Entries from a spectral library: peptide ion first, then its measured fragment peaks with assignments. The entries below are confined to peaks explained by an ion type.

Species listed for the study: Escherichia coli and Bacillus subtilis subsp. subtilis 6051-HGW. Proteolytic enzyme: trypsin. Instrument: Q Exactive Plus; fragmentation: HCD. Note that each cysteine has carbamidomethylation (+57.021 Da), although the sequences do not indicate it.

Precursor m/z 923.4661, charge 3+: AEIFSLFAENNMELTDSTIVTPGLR
201.086, 20 b2+; 215.138, 12 int(LT); 217.080, 6 int(TD); 261.158, 3 int(IF);
286.175, 3 a3+; 314.170, 18 b3+; 425.250, 12 y4-NH3+; 442.275, 61 y4+;
461.242, 6 b4+; 489.173, 3 int(ENNM); 530.259, 13 b5-H2O+; 543.322, 60 y5+;
548.268, 10 b5+; 633.360, 3 a6+; 642.390, 100 y6+; 661.353, 11 b6+;
755.474, 42 y7+; 790.406, 7 b7-H2O+; 808.422, 7 b7+; 856.520, 21 y8+;
943.557, 21 y9+; 1058.578, 24 y10+; 1159.627, 26 y11+; 1219.561, 3 b11-NH3+;
1236.576, 3 b11+; 1272.705, 12 y12+; 1401.754, 10 y13+; 1496.660, 3 b13+;
1497.670, 3 b13+ isotope
Reliability: 0.99

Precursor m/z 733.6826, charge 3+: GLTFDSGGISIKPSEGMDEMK
171.113, 32 b2+; 221.128, 73 int(TF-CO); 249.123, 8 int(TF); 254.150, 33 b3-H2O+;
272.161, 9 b3+; 278.153, 28 y2+; 315.164, 6 int(SGGI); 364.151, 10 int(TFD);
512.213, 7 y9++; 516.242, 5 b5-H2O+; 522.223, 5 y4+; 727.674, 7 precursor-H2O+++;
728.010, 18 precursor-NH3+++; 789.877, 7 y15++; 833.392, 40 y16++; 890.908, 63 y17++;
964.438, 42 y18++; 1014.966, 39 y19++; 1023.410, 100 y9+; 1151.512, 22 y10+;
1351.618, 20 y12+
Reliability: 0.99